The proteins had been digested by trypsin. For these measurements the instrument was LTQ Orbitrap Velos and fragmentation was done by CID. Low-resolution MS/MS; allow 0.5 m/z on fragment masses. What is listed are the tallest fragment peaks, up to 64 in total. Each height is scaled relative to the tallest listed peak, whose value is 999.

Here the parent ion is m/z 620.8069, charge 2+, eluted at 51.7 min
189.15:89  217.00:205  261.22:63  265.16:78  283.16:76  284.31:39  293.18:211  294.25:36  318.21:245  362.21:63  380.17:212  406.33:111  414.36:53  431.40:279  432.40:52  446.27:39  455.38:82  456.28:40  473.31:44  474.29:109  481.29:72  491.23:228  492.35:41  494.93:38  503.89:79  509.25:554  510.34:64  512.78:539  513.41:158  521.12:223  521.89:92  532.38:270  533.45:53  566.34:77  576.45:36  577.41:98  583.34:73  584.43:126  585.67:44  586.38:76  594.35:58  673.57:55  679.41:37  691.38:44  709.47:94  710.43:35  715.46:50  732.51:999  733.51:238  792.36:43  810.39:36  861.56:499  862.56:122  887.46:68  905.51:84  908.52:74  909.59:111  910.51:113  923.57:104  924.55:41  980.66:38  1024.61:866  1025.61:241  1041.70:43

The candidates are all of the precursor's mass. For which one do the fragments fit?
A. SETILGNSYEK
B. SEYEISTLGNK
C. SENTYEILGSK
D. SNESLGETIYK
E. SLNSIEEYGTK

Select B (SEYEISTLGNK). b and y ions that find a matching peak: 9 for A, 16 for B, 7 for C, 4 for D and 2 for E.

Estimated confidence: secure
Matched peaks: 189.15 [a(2)]; 261.22 [y(2)]; 318.21 [y(3)]; 362.21 [b(3)-H2O]; 380.17 [b(3)]; 414.36 [y(4)-NH3]; 431.40 [y(4)]; 432.40 [y(4) M+1]; 481.29 [a(4)]; 491.23 [b(4)-H2O]; 492.35 [b(4)-H2O M+1]; 509.25 [b(4)]; 510.34 [b(4) M+1]; 512.78 [y(9) 2+]; 532.38 [y(5)]; 533.45 [y(5) M+1]; 577.41 [y(10) 2+]; 594.35 [a(5)]; 691.38 [b(6)-H2O]; 709.47 [b(6)]; 710.43 [b(6) M+1]; 715.46 [y(7)-NH3]; 732.51 [y(7)]; 733.51 [y(7) M+1]; 792.36 [b(7)-H2O]; 810.39 [b(7)]; 861.56 [y(8)]; 862.56 [y(8) M+1]; 905.51 [b(8)-H2O]; 923.57 [b(8)]; 924.55 [b(8) M+1]; 980.66 [b(9)]; 1024.61 [y(9)]; 1025.61 [y(9) M+1]